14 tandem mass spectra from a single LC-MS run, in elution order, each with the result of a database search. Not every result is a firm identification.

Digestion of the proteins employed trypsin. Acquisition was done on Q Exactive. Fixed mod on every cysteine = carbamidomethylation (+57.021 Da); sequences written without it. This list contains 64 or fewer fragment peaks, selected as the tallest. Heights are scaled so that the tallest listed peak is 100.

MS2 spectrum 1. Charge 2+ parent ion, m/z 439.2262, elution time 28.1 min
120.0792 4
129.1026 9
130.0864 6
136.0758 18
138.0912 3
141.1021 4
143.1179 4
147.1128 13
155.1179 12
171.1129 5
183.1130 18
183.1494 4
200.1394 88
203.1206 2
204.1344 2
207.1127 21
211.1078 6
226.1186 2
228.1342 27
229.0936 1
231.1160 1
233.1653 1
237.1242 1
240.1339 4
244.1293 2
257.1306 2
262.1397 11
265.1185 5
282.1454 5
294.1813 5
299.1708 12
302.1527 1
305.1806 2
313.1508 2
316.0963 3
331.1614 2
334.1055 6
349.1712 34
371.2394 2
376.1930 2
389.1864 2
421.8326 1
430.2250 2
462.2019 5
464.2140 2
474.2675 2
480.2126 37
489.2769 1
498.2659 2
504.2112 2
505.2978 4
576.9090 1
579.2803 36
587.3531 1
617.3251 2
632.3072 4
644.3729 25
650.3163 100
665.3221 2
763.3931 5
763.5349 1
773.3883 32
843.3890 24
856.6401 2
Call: NLAVMSDK
Conf.: 0.99
Fragment ions:
y1-H2O	129.10
y1-NH3	130.09
internal-AV-CO	143.12
y1	147.11
internal-AV	171.11
a2	200.14
internal-VM-CO	203.12
b2-NH3	211.11
b2	228.13
internal-VM	231.12
y2-H2O	244.13
y2	262.14
b3-NH3	282.15
b3	299.17
internal-AVM	302.15
internal-MSD-H2O	316.10
y3-H2O	331.16
internal-MSD	334.11
y3	349.17
internal-AVMS	389.19
precursor-H2O++	430.23
y4-H2O	462.20
y4	480.21
y5	579.28
y6-H2O	632.31
y6	650.32

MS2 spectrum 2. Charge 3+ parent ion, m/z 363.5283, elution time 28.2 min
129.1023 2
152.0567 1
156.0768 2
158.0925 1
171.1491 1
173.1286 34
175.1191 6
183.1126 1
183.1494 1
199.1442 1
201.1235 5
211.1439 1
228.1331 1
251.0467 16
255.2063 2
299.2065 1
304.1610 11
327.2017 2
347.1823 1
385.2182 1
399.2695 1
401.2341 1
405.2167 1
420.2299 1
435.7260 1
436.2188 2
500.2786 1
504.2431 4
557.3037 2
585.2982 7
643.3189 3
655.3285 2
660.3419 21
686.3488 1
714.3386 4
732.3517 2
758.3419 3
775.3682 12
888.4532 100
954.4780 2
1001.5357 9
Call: SLLDRAEER
Conf.: 0.99
Fragment ions:
y1-NH3	158.09
a2	173.13
y1	175.12
b2-H2O	183.11
b2	201.12
y2	304.16
internal-LDR	385.22
y7-H2O++	435.73
y7-NH3++	436.22
y4	504.24
y5-NH3	643.32
y5	660.34
y6-NH3	758.34
y6	775.37
y7	888.45
y8	1001.54

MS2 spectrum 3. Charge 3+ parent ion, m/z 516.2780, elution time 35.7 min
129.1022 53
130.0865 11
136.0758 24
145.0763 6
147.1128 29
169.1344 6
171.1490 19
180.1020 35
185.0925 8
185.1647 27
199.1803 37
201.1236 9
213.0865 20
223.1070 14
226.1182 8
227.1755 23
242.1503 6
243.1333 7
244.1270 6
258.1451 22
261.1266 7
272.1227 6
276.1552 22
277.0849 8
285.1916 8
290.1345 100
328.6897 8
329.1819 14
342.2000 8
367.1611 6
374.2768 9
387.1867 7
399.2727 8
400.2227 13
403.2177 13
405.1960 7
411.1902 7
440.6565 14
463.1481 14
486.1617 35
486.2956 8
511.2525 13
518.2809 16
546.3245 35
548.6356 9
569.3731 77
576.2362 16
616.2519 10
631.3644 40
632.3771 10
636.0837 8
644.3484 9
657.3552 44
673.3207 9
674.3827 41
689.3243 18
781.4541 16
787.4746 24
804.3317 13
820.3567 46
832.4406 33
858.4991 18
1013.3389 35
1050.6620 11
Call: LM(+15.99)EADIAIQGDKVK
Conf.: 0.99
Fragment ions:
y1-H2O	129.10
y1-NH3	130.09
y1	147.11
b2	261.13
y6-H2O++	328.69
y6-NH3++	329.18
y3	374.28
internal-M(+15.99)EAD	463.15
y9++	486.30
y5	546.32
b5	576.24
y6-NH3	657.36
y6	674.38
b6	689.32
y7	787.47
y8	858.50

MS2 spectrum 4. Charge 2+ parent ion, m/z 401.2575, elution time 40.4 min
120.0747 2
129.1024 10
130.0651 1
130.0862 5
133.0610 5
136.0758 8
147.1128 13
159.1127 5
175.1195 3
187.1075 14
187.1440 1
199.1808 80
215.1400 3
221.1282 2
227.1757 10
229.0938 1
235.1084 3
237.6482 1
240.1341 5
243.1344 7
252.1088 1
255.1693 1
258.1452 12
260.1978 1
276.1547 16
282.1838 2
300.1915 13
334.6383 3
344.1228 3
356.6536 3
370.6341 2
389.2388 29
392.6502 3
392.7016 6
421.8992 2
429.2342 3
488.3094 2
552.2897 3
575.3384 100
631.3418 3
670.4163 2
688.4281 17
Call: LLSLVEK
Conf.: 0.90
Fragment ions:
y1-H2O	129.10
y1-NH3	130.09
y1	147.11
a2	199.18
b2	227.18
y2-H2O	258.15
y2	276.15
internal-SLV-H2O	282.18
internal-SLV	300.19
internal-SLVE	429.23
y4	488.31
y5	575.34
y6-H2O	670.42
y6	688.43

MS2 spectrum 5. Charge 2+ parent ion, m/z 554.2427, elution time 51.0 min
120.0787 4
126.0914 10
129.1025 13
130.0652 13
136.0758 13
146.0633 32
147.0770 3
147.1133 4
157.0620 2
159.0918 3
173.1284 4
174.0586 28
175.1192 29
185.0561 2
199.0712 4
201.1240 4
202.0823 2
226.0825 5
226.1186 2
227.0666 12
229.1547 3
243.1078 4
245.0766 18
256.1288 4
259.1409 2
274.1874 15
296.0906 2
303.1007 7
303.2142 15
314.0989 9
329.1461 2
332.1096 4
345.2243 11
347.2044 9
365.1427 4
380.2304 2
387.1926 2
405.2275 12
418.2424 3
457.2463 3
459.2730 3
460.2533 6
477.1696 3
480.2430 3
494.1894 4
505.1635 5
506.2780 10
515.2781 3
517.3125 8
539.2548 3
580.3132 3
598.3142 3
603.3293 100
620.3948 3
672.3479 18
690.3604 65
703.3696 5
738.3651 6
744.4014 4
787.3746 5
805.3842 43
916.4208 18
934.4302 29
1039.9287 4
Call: (+42.01)-MEDSPTMVR
Conf.: 0.99
Fragment ions:
a1	146.06
b1	174.06
y1	175.12
internal-ED-H2O	227.07
internal-ED	245.08
y2	274.19
b2	303.10
internal-EDS-H2O	314.10
internal-EDS	332.11
y3	405.23
b4	505.16
y4	506.28
y5	603.33
y6-H2O	672.35
y6	690.36
y7-H2O	787.37
y7	805.38
y8-H2O	916.42
y8	934.43

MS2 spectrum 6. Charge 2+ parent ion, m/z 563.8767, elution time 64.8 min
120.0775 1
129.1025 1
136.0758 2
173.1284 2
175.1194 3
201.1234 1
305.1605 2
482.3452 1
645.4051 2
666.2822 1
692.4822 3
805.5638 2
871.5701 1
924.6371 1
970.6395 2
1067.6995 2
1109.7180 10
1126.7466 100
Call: RVLLPLIFR
Conf.: 0.90
Fragment ions:
y1	175.12
y2-NH3	305.16
b4	482.35
y5	645.41
b6	692.48
b7	805.56
y7	871.57
y8	970.64
precursor	1126.75

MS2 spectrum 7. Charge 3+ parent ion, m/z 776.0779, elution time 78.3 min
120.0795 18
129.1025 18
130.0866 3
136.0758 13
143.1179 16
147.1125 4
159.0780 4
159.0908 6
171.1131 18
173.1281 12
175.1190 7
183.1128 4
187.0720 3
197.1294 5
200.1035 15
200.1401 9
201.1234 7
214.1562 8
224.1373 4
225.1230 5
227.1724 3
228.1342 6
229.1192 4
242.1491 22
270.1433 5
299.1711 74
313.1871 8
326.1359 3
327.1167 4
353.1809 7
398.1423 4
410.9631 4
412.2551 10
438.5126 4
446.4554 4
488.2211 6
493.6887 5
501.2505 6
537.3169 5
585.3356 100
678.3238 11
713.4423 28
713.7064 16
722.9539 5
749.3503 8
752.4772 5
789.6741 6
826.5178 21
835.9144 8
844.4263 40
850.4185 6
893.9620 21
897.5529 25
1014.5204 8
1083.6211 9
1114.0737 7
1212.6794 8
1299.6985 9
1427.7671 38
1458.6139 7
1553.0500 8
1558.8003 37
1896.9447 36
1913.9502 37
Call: VAQLQVEMGASEWALKPELAR
Conf.: 0.99
Fragment ions:
a2	143.12
internal-AS	159.08
imm. W	159.09
b2	171.11
y1	175.12
internal-AQ	200.10
internal-QV-CO	200.14
internal-VE-CO	201.12
internal-QL-CO	214.16
internal-QV	228.13
internal-VE	229.12
internal-QL	242.15
b3	299.17
internal-AQL	313.19
b4	412.26
internal-QVEM	488.22
y5	585.34
y7	826.52
y15-NH3++	835.91
y15++	844.43
y16++	893.96
y8	897.55
y18++	1014.52
y9	1083.62
y20++	1114.07
y10	1212.68
y11	1299.70
y13	1427.77
y14	1558.80
y17-H2O	1896.94

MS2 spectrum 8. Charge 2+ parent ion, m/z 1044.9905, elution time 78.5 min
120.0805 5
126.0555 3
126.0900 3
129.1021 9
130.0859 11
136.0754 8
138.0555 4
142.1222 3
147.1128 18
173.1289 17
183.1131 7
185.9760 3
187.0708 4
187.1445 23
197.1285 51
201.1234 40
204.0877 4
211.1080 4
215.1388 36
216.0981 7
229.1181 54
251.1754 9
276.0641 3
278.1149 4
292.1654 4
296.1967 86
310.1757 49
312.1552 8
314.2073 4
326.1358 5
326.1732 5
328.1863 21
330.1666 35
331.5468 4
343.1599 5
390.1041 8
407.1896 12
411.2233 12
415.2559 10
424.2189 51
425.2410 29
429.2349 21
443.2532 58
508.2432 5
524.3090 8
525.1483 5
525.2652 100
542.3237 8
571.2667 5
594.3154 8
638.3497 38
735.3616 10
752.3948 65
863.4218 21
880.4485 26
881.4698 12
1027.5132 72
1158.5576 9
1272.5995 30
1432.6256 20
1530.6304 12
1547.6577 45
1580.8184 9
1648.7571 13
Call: LTVEVDCNMFQNLTNYK
Conf.: 0.99
Fragment ions:
imm. F	120.08
y1-H2O	129.10
y1-NH3	130.09
imm. Y	136.08
y1	147.11
internal-TV-CO	173.13
internal-TV-H2O	183.11
a2	187.14
b2-H2O	197.13
internal-TV	201.12
internal-VE-H2O	211.11
b2	215.14
internal-TN	216.10
internal-VE	229.12
internal-DC	276.06
internal-NY	278.11
y2-H2O	292.17
b3-H2O	296.20
y2	310.18
internal-TVE-H2O	312.16
b3	314.21
internal-VEV	328.19
internal-TVE	330.17
internal-DCN	390.10
y3-NH3	407.19
a4	415.26
y3	424.22
b4-H2O	425.24
internal-TVEV	429.23
b4	443.25
y4-NH3	508.24
b5-H2O	524.31
y4	525.27
b5	542.32
y9-NH3++	571.27
y5	638.35
y6-NH3	735.36
y6	752.39
y7-NH3	863.42
y7	880.45
y8	1027.51
y9	1158.56
y10	1272.60
y11	1432.63
y12-NH3	1530.63
y12	1547.66

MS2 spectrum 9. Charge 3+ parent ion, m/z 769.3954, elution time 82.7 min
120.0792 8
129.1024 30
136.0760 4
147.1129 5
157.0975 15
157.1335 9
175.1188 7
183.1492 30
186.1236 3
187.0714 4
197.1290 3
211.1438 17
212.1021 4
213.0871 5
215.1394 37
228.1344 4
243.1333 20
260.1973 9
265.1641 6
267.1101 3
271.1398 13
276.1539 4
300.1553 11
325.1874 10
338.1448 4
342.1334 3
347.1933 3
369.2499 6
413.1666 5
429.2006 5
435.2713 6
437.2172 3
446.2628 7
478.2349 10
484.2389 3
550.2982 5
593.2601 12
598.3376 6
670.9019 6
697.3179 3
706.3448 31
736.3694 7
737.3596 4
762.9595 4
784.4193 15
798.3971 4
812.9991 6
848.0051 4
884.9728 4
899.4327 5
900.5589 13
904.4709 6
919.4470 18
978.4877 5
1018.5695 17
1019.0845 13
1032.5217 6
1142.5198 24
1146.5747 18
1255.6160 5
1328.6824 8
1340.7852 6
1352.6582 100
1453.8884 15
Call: LEGELVAHEPAIQNVLDMAEK
Conf.: 0.99
Fragment ions:
y1-H2O	129.10
y1	147.11
a2	215.14
b2	243.13
y2	276.15
b3	300.16
internal-AHE	338.14
y3	347.19
b4	429.20
internal-VAHE	437.22
y4	478.23
y5	593.26
y6	706.34
y8	919.45
b9	978.49
y19++	1032.52
b11	1146.57
y12	1328.68

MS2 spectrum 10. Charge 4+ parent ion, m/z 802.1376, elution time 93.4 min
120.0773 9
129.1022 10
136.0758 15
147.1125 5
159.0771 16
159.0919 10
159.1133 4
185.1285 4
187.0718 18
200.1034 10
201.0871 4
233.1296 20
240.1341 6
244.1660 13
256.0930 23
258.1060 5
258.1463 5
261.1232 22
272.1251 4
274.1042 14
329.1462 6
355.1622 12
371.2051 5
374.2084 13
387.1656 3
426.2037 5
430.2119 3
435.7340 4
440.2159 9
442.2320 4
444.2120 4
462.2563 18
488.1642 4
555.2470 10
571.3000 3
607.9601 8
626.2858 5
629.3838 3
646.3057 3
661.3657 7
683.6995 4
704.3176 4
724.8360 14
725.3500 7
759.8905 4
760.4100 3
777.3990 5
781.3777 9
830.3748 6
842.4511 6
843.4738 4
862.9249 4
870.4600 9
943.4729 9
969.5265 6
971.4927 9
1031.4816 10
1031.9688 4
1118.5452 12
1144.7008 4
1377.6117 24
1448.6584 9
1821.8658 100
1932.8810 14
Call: DASVAEAWLIAQEPYLASGDFGHTVDSVEK
Conf.: 0.90
Fragment ions:
y1-H2O	129.10
imm. Y	136.08
y1	147.11
a2	159.08
imm. W	159.09
internal-IA	185.13
b2	187.07
internal-AQ	200.10
internal-AE	201.09
internal-PY-CO	233.13
b3-H2O	256.09
internal-QE	258.11
y2-H2O	258.15
internal-PY	261.12
internal-AEA	272.13
b3	274.10
internal-AQE	329.15
b4-H2O	355.16
internal-AWL	371.21
internal-PYL	374.21
internal-EAW	387.17
b5-H2O	426.20
internal-IAQE	442.23
b5	444.21
y4	462.26
b6-H2O	555.25
y17+++	607.96
b7-H2O	626.29
y14++	724.84
y7	777.40
y15++	781.38
b8	830.37
y9	971.49
y19-NH3++	1031.48
y10	1118.55
y13	1377.61
y14	1448.66
y17	1821.87
y18-H2O	1932.88

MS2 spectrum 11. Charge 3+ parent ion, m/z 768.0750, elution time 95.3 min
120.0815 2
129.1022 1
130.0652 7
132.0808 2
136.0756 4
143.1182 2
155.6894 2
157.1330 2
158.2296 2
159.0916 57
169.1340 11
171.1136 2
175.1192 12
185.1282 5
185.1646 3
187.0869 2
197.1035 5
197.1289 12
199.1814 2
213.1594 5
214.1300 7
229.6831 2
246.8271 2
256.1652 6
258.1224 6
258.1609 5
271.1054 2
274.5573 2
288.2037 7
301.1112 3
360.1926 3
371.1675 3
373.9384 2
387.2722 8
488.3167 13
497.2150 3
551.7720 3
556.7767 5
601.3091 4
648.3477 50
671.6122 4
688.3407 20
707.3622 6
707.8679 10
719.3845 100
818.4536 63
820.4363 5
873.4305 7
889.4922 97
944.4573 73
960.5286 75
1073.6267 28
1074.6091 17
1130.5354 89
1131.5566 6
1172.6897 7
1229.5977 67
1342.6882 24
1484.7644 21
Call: GRPVYDGQAWVLAAVACTVLR
Conf.: 0.99
Fragment ions:
imm. Y	136.08
internal-AV-CO	143.12
internal-LA-CO	157.13
imm. W	159.09
internal-PV-CO	169.13
internal-AV	171.11
y1	175.12
internal-LA	185.13
internal-VL-CO	185.16
b2-NH3	197.10
internal-PV	197.13
internal-VL	213.16
b2	214.13
internal-LAA	256.17
internal-AW	258.12
y2	288.20
internal-DGQ	301.11
y6++	360.19
y3	387.27
y4	488.32
y5	648.35
b6	688.34
b13++	707.36
y6	719.38
y7	818.45
b8	873.43
y8	889.49
b9	944.46
y9	960.53
y10	1073.63
b10	1130.54
y11	1172.69
b11	1229.60
b12	1342.69
b14	1484.76

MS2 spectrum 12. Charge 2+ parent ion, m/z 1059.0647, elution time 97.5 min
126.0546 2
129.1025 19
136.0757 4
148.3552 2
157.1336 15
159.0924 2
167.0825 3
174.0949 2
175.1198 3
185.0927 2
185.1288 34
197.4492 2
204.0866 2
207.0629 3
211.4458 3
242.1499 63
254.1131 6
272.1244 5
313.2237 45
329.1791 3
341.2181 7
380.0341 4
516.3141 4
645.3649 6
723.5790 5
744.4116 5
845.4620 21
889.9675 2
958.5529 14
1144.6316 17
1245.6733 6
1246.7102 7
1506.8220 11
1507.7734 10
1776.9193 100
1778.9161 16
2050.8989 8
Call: ALGVPSSPYTWLTVEVLER
Conf.: 0.99
Fragment ions:
imm. Y	136.08
a2	157.13
imm. W	159.09
internal-PS-H2O	167.08
y1	175.12
internal-PS	185.09
b2	185.13
b3	242.15
internal-PSS-H2O	254.11
internal-PSS	272.12
a4	313.22
b4	341.22
y4	516.31
y5	645.36
y6	744.41
y7	845.46
y8	958.55
y9	1144.63
y10	1245.67
y15	1776.92

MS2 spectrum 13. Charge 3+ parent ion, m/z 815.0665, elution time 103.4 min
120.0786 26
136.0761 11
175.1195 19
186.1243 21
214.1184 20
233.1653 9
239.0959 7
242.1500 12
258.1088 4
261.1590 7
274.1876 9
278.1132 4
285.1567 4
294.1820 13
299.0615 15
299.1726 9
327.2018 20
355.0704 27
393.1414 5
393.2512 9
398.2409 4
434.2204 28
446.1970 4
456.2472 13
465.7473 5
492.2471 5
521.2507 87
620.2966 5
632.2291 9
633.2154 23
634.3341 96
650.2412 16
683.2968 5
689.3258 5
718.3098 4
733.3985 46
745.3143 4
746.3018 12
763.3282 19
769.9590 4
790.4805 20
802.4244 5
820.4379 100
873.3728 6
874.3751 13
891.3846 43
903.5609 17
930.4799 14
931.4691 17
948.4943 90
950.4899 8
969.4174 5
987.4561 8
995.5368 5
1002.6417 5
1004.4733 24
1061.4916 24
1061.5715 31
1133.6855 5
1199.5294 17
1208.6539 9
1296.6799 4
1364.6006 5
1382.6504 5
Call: QEYNDIQLGSSFLQSVLSCVR
Conf.: 0.99
Fragment ions:
imm. F	120.08
imm. Y	136.08
y1	175.12
internal-FL-CO	233.17
internal-IQ	242.15
b2	258.11
internal-FL	261.16
y2	274.19
internal-YN	278.11
internal-QLG	299.17
internal-YND	393.14
y3	434.22
y8-H2O++	465.75
y4	521.25
b5-H2O	632.23
b5-NH3	633.22
y5	634.33
b5	650.24
y6	733.40
b6-H2O	745.31
b6-NH3	746.30
b6	763.33
y7-H2O	802.42
y7	820.44
b7-H2O	873.37
b7	891.38
y8-H2O	930.48
y8-NH3	931.47
y8	948.49
b8	1004.47
b9	1061.49
y9	1061.57
y10	1208.65
b12-H2O	1364.60

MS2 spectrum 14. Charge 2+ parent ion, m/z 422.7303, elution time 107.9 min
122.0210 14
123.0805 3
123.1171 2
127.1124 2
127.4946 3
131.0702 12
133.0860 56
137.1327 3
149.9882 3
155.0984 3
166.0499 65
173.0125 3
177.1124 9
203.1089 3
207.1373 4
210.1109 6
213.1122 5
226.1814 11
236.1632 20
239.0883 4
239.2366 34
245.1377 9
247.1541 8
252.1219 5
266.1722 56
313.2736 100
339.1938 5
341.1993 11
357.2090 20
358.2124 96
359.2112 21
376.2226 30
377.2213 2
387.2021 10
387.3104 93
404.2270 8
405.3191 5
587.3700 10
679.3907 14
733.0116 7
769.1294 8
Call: KQTENPK
Conf.: 0.30
Fragment ions:
b3	358.21